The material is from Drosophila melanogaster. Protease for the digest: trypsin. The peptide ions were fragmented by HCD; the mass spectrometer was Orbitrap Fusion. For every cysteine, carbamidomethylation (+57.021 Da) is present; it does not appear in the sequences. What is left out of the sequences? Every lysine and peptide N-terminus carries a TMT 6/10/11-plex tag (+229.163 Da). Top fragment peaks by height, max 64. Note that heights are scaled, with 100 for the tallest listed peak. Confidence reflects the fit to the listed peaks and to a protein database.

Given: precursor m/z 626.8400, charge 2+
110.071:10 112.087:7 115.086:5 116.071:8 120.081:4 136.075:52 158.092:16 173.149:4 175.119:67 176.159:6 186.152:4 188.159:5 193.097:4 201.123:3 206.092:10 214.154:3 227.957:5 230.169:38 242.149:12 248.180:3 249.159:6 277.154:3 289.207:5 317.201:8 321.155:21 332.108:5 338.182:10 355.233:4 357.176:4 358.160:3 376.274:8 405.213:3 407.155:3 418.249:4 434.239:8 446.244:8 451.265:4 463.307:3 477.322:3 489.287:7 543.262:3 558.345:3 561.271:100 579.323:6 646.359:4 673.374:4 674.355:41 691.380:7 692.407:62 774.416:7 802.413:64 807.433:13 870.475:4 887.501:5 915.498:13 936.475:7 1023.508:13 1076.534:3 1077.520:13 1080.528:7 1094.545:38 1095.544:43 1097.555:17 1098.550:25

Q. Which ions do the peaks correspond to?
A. 175.12 y_1, 338.18 y_2, 451.27 y_3, 579.32 y_4, 692.41 y_5, 807.43 y_6, 936.48 y_7, 317.20 b_1, 446.24 b_2, 561.27 b_3, 674.36 b_4, 802.41 b_5, 915.50 b_6, 158.09 y_1-NH3, 321.16 y_2-NH3, 434.24 y_3-NH3, 543.26 b_3-H2O, 289.21 a_1, 418.25 a_2, 646.36 a_4, 774.42 a_5, 887.50 a_6, 214.15 int(IQ-CO), 242.15 int(IQ), 249.16 int(LY-CO), 277.15 int(LY), 355.23 int(IQL), 357.18 int(DIQ), 358.16 int(EDI), 405.21 int(QLY), 112.09 immonium R-NH3, 136.08 immonium Y, 230.17 cleaved tag

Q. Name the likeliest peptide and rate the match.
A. SEDIQLYR
ID confidence: 0.99

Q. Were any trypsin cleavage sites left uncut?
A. None present.

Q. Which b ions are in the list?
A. b1, b2, b3, b4, b5 and b6.

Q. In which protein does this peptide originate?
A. Proteasome assembly chaperone 1 (PSMG1, Q9VNI4), residues 138 to 145.

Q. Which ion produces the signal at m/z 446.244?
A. The peak at m/z 446.244 comes from b_2, that is, the first 2 residues (SE), charge 1+.